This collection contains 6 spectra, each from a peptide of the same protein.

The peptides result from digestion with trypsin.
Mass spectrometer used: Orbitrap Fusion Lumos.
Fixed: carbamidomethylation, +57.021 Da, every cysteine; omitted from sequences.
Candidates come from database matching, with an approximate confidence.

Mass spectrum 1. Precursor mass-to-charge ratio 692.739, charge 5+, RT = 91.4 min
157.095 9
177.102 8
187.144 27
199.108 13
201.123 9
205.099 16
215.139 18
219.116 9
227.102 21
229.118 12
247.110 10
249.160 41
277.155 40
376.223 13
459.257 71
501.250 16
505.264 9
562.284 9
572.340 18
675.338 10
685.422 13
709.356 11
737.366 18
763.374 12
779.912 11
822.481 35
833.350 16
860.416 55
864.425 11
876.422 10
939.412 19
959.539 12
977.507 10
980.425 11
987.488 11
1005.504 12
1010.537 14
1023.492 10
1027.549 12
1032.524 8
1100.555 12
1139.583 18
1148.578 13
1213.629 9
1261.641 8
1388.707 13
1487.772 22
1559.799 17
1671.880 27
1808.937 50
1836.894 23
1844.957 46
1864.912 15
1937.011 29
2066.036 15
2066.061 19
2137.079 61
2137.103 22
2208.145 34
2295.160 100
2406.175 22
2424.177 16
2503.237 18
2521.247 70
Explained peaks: y4 459.257, y5 +L 572.340, y6 +L 685.422, y7 +H 822.481, y8 +H 959.539, y11 +WEN 1388.707, y12 +V 1487.772, y13++ +A 779.912, y14 +L 1671.880, y15 +H 1808.937, y17 +GA 1937.011, y18 +E 2066.061, y19 +A 2137.103, y20 +A 2208.145, y21 +S 2295.160, y22 +E 2424.177, y23 +P 2521.247, b2 +IY 277.155, b3 +V 376.223, b4 +E 505.264, b5 +G 562.284, b6 +F 709.356, b8 +DD 939.412, y21-NH3++ 1139.583, y22-H2O 2406.175, y23-H2O 2503.237, a2 249.160, internal PE-CO 199.108, internal VE-CO 201.123, internal PE 227.102, internal VE 229.118
Ranking: {"IYVEGFDDPESAAEGAHLAVWENHHLLPNTK": "very strong, 99%"}

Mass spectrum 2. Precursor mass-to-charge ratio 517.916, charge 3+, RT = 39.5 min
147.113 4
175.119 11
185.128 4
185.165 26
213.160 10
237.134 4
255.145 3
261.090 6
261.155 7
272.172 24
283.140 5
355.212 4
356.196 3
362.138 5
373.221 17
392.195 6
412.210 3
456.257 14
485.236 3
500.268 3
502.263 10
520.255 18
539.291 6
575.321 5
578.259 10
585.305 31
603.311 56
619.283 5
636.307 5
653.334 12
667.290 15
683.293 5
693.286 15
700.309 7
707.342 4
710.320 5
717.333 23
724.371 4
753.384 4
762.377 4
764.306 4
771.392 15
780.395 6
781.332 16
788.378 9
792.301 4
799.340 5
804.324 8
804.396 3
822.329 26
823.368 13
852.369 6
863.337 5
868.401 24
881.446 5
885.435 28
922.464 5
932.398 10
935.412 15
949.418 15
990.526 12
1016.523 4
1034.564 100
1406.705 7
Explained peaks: y1 +R 175.119, y2 +P 272.172, y4 +M[Oxidation]T 520.255, y5 +M[Oxidation] 667.290, y6 +N 781.332, y7 +A 852.369, y8 +P 949.418, b3 +KLM 373.221, b4 +E 502.263, b5 +T 603.311, b7 +PA 771.392, b8 +N 885.435, y2-NH3 255.145, y4-CH4SO 456.257, y6-CH4SO 717.333, y6-NH3 764.306, y8-NH3 932.398, b3-H2O 355.212, b3-NH3 356.196, b4-NH3 485.236, b5-H2O 585.305, b7-H2O 753.384, a5 575.321, internal PAN 283.140, internal MET 362.138
Ranking: {"KLMETPANM[Oxidation]M[Oxidation]TPR": "very strong, 99%"}
Another precursor seems to contribute: VLEDADMNK (2+, m/z 517.75): y1 147.113, b2 213.160, y2 261.155, y3 392.195, y5 578.259, y6 693.286, y7 822.329, y8 935.412

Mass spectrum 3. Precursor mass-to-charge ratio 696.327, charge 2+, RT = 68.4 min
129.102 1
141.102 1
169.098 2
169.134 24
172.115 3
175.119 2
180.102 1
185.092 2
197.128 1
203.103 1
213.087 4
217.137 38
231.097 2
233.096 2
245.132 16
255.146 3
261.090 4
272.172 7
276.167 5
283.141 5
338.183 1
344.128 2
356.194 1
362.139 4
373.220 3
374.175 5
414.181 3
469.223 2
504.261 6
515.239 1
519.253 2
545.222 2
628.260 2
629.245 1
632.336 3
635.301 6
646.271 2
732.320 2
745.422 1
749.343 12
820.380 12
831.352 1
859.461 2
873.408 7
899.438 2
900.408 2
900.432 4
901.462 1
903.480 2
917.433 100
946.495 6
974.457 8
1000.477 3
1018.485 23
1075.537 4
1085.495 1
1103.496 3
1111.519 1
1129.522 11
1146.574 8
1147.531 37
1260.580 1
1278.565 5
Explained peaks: y1 +R 175.119, y2 +P 272.172, y3 +T 373.220, y4 +M 504.261, y5 +M 635.301, y6 +N 749.343, y7 +A 820.380, y8 +P 917.433, y9 +T 1018.485, y10 +E 1147.531, y11 +M 1278.565, b2 +LM 245.132, b3 +E 374.175, y2-NH3 255.146, y3-NH3 356.194, y6-NH3 732.320, y8-NH3 900.408, y9-H2O 1000.477, y10-H2O 1129.522, a2 217.137, internal PA-CO 141.102, internal PA 169.098, internal ET-CO 203.103, internal ET-H2O 213.087, internal ET 231.097, internal MT 233.096, internal ME 261.090, internal PAN 283.141, internal MET-H2O 344.128, internal MET 362.139, internal PANM 414.181, internal PANMM 545.222, internal PANMMT 646.271
Ranking: {"LMETPANMMTPR": "very strong, 99%"}
Another precursor seems to contribute: MIAESNLLQDTR (2+, m/z 695.85): y2 276.167, y4 519.253, y5 632.336, y6 745.422, y7 859.461, y8 946.495, y9 1075.537, y10 1146.574

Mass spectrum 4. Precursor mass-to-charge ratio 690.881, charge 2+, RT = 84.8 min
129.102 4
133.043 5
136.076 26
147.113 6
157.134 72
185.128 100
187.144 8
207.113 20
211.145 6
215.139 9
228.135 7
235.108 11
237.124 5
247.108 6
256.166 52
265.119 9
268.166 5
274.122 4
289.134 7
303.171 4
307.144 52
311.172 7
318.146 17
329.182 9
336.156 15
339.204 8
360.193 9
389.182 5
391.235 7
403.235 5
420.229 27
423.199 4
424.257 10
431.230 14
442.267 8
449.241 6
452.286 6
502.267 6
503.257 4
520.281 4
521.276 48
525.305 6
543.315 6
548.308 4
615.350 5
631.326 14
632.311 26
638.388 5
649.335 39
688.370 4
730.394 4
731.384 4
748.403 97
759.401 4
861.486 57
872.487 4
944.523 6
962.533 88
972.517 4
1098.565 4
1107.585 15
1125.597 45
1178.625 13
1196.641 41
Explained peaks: y1 +K 147.113, y2 +C 307.144, y3 +L 420.229, y4 +T 521.276, y5 +Q 649.335, y6 +V 748.403, y7 +I 861.486, y8 +T 962.533, y9 +Y 1125.597, y10 +A 1196.641, b2 +AL 185.128, b3 +A 256.166, b5 +YT 520.281, y1-H2O 129.102, y2-H2O 289.134, y5-H2O 631.326, y5-NH3 632.311, y6-H2O 730.394, y9-H2O 1107.585, y10-H2O 1178.625, b5-H2O 502.267, b6-H2O 615.350, a2 157.134, internal TI-CO 187.144, internal AY-CO 207.113, internal TI 215.139, internal VQ 228.135, internal AY 235.108, internal YT-CO 237.124, internal YT-H2O 247.108, internal YT 265.119, internal LC 274.122, internal VQT-H2O 311.172, internal AYT-H2O 318.146, internal VQT 329.182, internal AYT 336.156, internal TIVQ 442.267, internal LAYT 449.241, imm. C(cam) 133.043, imm. Y 136.076
Ranking: {"ALAYTIVQTLCK": "very strong, 99%"}

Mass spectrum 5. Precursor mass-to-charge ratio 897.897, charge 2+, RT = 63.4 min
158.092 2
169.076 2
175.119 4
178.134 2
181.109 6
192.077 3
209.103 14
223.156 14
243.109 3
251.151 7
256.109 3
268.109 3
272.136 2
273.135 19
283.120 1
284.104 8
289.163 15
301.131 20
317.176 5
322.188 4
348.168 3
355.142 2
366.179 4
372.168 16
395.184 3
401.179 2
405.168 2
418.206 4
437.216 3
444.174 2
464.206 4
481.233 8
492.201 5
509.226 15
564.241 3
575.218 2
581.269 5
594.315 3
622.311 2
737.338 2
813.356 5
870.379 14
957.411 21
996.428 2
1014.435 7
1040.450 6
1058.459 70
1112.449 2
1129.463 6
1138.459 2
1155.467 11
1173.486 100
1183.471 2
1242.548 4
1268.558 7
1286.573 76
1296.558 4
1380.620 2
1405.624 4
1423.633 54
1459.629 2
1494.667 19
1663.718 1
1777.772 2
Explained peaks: y1 +R 175.119, y3 +GG 289.163, y4 +E 418.206, y5 +Y 581.269, y7 +TM 813.356, y8 +G 870.379, y9 +S 957.411, y10 +T 1058.459, y11 +D 1173.486, y12 +I 1286.573, y13 +H 1423.633, y14 +A 1494.667, b2 +NW 301.131, b3 +A 372.168, b4 +H 509.226, b5 +I 622.311, b6 +D 737.338, y1-NH3 158.092, y3-NH3 272.136, y4-NH3 401.179, y5-NH3 564.241, y10-H2O 1040.450, y11-H2O 1155.467, y12-H2O 1268.558, y13-H2O 1405.624, y15-NH3 1663.718, b2-H2O 283.120, b2-NH3 284.104, b3-NH3 355.142, b4-NH3 492.201, a2 273.135, a4 481.233, a5 594.315, internal AH-CO 181.109, internal AH 209.103, internal HI-CO 223.156, internal HI 251.151, internal AHI 322.188, internal HID 366.179, internal WAH 395.184, internal AHID 437.216
Ranking: {"NWAHIDTSGTMYEGGR": "very strong, 99%"}

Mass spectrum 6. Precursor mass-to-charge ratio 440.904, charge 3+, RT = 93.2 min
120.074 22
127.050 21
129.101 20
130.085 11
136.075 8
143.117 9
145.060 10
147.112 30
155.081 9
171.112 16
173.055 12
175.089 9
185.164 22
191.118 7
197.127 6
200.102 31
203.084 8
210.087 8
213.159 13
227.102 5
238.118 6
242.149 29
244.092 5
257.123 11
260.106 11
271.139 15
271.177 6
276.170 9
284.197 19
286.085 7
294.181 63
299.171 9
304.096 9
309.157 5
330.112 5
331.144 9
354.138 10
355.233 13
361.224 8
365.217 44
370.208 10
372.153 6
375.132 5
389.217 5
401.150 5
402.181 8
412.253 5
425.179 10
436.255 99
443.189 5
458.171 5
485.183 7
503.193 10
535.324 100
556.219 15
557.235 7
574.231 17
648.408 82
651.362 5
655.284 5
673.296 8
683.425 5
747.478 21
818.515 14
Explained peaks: y1 +K 147.112, y2 +F 294.181, y3 +A 365.217, y4 +A 436.255, y5 +V 535.324, y6 +I 648.408, y7 +V 747.478, y8 +A 818.515, b2 +GD 173.055, b3 +M 304.096, b4 +A 375.132, b6 +GA 503.193, b7 +A 574.231, b8 +V 673.296, y1-H2O 129.101, y1-NH3 130.085, y2-H2O 276.170, b3-H2O 286.085, b6-H2O 485.183, b7-H2O 556.219, b8-H2O 655.284, a2 145.060, internal AV-CO 143.117, internal AV 171.112, internal MA-CO 175.089, internal VI-CO 185.164, internal AGA 200.102, internal MA 203.084, internal VI 213.159, internal AAV 242.149, internal MAG 260.106, internal AGAA 271.139, internal AVI 284.197, internal GAAV 299.171, internal MAGA 331.144, internal AAVI 355.233, internal VAAF 389.217
Ranking: {"GDMAGAAVIVAAFK": "very strong, 99%"}

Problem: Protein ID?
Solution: Cytosol aminopeptidase (g.23115, A0A1B6EK62, Cuerna arida).

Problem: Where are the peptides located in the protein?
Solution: IYVEGFDDPESAAEGAHLAVWENHHLLPNTK (162-192), KLMETPANMMTPR (226-238), LMETPANMMTPR (227-238), ALAYTIVQTLCK (239-250), GDMAGAAVIVAAFK (326-339), NWAHIDTSGTMYEGGR (501-516).

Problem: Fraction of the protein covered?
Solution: Coverage 15% (86/561 residues).